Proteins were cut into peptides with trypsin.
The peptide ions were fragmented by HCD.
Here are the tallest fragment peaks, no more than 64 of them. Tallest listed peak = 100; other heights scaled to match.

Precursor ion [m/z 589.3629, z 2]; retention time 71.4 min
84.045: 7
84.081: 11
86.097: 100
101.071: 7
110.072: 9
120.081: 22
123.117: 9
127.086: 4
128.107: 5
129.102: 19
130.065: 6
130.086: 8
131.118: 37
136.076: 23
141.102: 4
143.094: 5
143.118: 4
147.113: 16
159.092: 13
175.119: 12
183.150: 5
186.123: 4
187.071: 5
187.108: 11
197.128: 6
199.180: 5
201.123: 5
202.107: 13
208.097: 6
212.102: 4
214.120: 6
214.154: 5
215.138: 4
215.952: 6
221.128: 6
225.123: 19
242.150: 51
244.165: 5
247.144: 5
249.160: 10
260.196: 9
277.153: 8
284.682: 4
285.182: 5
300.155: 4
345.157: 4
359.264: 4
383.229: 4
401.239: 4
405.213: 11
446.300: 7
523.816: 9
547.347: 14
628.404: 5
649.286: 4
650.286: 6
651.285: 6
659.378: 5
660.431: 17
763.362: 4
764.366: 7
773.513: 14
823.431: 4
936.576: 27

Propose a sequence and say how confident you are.
LQYIITSVLK, probability 0.99

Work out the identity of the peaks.
84.045: imm(Q-NH3), 84.081: imm(K-NH3), 86.097: imm(L/I), 101.071: imm(Q), 129.102: y1-H2O+, 130.086: y1-NH3+, 136.076: imm(Y), 147.113: y1+, 187.108: internal SV, 197.128: internal IT-H2O, 214.154: a2+, 215.138: internal IT, 225.123: b2-NH3+, 242.150: b2+, 249.160: internal YI-CO, 260.196: y2+, 277.153: internal YI, 359.264: y3+, 401.239: internal ITSV, 405.213: b3+, 446.300: y4+, 523.816: y9-H2O++, 547.347: y5+, 660.431: y6+, 773.513: y7+, 936.576: y8+

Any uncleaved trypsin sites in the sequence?
No, none.

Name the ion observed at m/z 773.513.
m/z 773.513 is identified as y7+, representing the last 7 residues (IITSVLK), charge 1+.

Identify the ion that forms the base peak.
The ion imm(L/I) accounts for m/z 86.097: the immonium ion of leucine or isoleucine.